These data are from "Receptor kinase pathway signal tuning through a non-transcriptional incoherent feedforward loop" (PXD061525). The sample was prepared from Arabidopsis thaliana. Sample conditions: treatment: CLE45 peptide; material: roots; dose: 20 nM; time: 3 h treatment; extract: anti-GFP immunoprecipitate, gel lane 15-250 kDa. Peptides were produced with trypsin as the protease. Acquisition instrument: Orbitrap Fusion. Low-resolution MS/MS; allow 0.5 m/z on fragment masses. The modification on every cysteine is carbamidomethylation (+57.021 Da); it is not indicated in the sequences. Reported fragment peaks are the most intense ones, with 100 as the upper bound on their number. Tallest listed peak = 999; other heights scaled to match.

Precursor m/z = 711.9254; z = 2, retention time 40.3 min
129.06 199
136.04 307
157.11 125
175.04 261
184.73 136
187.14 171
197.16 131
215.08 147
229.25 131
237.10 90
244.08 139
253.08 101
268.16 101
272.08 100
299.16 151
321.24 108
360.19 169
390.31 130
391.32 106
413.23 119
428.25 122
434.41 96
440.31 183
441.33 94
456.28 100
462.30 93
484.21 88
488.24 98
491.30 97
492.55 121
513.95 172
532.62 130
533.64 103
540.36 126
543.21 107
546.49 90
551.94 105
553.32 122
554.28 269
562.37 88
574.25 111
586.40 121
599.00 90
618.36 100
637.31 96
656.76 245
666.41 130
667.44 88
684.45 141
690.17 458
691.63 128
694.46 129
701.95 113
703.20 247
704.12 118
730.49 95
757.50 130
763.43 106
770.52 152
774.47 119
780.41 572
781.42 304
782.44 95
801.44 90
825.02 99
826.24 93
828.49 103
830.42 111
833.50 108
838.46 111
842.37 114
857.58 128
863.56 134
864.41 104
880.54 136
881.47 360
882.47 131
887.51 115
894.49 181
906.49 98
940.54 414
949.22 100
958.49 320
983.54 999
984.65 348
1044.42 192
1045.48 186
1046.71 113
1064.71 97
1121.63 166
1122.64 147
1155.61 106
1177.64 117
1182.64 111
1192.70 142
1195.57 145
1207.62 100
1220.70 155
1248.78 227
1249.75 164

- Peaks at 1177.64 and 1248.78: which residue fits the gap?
  The gap is 71.14, which matches alanine (A), residue mass 71.04.

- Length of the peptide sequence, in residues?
  It contains 13 residues.

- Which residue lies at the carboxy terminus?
  Arginine, R.

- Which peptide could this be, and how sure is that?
  1) VALRPELTPSLAR [very high, 99%]

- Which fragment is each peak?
  983.54: y9 | 984.65: y9 13C | 175.04: y1 | 703.20: p-18^2+ | 1248.78: b12 | 440.31: b4 | 1249.75: b12 13C | 880.54: b8 | 863.56: b8-17 | 666.41: b6 | 757.50: y7 | 157.11: y1-18 | 428.25: y4-18 | 1177.64: b11 | 543.21: y5 | 1064.71: b10